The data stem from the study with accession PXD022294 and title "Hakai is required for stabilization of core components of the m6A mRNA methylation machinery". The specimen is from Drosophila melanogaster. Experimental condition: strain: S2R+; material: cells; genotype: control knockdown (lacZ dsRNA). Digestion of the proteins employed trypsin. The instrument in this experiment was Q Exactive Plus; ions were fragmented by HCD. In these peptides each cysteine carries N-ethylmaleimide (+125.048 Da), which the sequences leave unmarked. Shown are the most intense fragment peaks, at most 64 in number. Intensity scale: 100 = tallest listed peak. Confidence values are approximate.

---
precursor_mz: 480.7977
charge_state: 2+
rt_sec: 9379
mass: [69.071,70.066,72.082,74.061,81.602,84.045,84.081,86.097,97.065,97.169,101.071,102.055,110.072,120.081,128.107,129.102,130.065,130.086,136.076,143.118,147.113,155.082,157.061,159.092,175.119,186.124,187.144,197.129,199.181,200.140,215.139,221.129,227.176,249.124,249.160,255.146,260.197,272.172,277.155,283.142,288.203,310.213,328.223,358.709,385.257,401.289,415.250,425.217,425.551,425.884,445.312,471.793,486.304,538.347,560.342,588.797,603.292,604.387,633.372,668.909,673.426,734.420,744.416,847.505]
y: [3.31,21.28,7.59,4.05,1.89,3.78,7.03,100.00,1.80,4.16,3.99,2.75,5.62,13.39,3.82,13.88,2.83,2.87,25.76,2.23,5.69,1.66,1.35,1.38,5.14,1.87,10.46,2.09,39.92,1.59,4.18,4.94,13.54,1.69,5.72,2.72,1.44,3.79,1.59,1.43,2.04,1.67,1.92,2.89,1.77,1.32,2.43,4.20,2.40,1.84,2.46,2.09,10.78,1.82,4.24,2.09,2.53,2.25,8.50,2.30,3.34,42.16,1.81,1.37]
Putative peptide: LITFTLPR
Estimated confidence: high, 99%
Formula: C46H77N11O11; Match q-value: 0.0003; Protein's organism: Drosophila melanogaster; Precursor neutral mass: 959.581 Da
Peak assignments: 70.066 (immonium P), 74.061 (immonium T), 86.097 (immonium L/I), 120.081 (immonium F), 175.119 (y1), 187.144 (internal IT-CO), 197.129 (internal IT-H2O), 199.181 (a2), 215.139 (internal IT), 221.129 (internal TF-CO), 227.176 (b2), 249.124 (internal TF), 255.146 (y2-NH3), 272.172 (y2), 310.213 (b3-H2O), 328.223 (b3), 358.709 (y6-H2O 2+), 385.257 (y3), 415.250 (y7-H2O 2+), 471.793 (precursor-H2O 2+), 486.304 (y4), 633.372 (y5), 734.420 (y6), 847.505 (y7)